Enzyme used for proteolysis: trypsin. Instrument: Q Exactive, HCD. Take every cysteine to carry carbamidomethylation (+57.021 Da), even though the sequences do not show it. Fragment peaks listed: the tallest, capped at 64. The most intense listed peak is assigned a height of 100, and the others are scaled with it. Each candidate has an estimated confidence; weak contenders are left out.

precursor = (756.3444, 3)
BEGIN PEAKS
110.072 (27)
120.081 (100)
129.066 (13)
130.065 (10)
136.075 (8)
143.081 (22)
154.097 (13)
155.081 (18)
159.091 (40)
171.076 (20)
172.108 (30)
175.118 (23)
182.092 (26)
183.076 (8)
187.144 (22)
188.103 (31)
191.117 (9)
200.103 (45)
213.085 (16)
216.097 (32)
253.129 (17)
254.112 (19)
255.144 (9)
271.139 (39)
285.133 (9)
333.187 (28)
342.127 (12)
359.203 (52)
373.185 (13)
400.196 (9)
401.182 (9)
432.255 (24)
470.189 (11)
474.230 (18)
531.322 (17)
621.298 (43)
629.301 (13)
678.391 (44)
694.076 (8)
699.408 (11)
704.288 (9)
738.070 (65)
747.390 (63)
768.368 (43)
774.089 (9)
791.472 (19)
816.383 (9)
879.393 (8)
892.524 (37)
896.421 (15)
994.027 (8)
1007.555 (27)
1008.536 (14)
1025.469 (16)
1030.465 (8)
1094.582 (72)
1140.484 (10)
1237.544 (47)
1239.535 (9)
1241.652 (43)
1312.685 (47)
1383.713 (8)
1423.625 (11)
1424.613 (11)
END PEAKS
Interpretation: NTGTSVHFWPDEQFFDSPR, probability 0.99
Formula: C103H139N27O32
Precursor error: +1.5 ppm
Intensity explained: 36%
Bonds covered: 11 of 18
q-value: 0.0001
Neutral mass: 2266.011 Da
Stretches of unproven order: N1-T2, G3-F8, S17-P18
Fragment ions: 110.072 [immonium H], 120.081 [immonium F], 159.091 [immonium W], 175.118 [y1], 188.103 [a2], 216.097 [b2], 255.144 [y2-NH3], 342.127 [int PDE], 359.203 [y3], 470.189 [int PDEQ], 474.230 [y4], 621.298 [y5], 768.368 [y6], 879.393 [y7-NH3], 896.421 [y7], 1025.469 [y8], 1030.465 [b9], 1140.484 [y9], 1237.544 [y10], 1423.625 [y11]